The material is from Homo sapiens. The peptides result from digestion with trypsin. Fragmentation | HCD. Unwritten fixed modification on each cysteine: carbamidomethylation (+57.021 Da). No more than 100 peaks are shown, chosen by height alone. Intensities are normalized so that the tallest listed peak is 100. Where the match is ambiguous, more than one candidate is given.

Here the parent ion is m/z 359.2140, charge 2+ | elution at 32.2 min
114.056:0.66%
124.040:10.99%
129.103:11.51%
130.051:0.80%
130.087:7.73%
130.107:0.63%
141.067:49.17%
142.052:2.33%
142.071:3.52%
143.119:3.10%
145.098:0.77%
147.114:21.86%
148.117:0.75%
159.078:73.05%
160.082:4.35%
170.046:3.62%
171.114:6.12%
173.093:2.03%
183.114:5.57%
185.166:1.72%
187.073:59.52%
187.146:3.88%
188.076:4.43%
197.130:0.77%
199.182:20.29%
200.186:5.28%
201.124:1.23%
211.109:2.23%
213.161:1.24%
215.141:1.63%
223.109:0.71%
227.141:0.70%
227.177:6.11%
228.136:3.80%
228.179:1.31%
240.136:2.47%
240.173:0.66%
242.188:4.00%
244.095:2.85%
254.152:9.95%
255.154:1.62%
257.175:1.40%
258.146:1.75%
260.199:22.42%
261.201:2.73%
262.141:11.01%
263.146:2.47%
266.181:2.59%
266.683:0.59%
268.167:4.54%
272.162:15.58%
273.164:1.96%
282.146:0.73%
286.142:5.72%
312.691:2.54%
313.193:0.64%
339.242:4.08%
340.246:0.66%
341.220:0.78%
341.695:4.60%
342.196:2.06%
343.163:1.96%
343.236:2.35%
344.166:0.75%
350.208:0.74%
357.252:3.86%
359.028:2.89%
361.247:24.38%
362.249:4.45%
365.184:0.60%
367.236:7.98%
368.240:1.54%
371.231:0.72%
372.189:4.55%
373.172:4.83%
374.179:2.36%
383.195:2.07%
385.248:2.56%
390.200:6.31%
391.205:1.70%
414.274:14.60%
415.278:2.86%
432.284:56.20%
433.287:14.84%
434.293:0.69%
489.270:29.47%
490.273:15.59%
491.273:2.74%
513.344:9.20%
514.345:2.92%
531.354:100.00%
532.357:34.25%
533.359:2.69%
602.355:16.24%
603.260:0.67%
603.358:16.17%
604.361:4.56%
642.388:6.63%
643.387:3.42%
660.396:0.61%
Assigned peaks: 531.354 is y5 | 159.078 is a2 | 187.073 is b2 | 432.284 is y4 | 532.357 is y5 M+1 | 361.247 is y3 | 260.199 is y2 | 147.114 is y1 | 272.162 is internal VAT | 433.287 is y4 M+1 | 414.274 is y4-H2O | 129.103 is y1-H2O | 254.152 is internal VAT-H2O | 513.344 is y5-H2O | 130.087 is y1-NH3 | 642.388 is y6-H2O | 171.114 is internal VA | 286.142 is b3 | 362.249 is y3 M+1 | 188.076 is b2 M+1 | 160.082 is a2 M+1 | 242.188 is y2-H2O | 187.146 is internal TL-CO | 643.387 is y6-H2O M+1 | 143.119 is internal VA-CO | 514.345 is y5-H2O M+1 | 415.278 is y4-H2O M+1 | 261.201 is y2 M+1 | 533.359 is y5 M+2 | 266.181 is y5++ | 385.248 is internal VATL | 343.236 is y3-H2O | 173.093 is internal AT | 273.164 is internal VAT M+1 | 258.146 is a3 | 215.141 is internal TL | 255.154 is internal VAT-H2O M+1 | 257.175 is y5-H2O++ | 145.098 is internal AT-CO | 197.130 is internal TL-H2O | 148.117 is y1 M+1 | 350.208 is prec-H2O++ | 434.293 is y4 M+2 | 130.107 is y1-H2O M+1 | 660.396 is y6 | 266.683 is y5++ M+1
Plausible peptides:
1) GEVATLK | 99%
Formula: C31H56N8O11
Calculated mass: 716.4069 Da
Error: +9.2 ppm
Explained intensity: 66%
Bonds covered: 6 of 6
Protein's organism: Homo sapiens
Neutral mass: 716.413 Da
Order taken from the database: none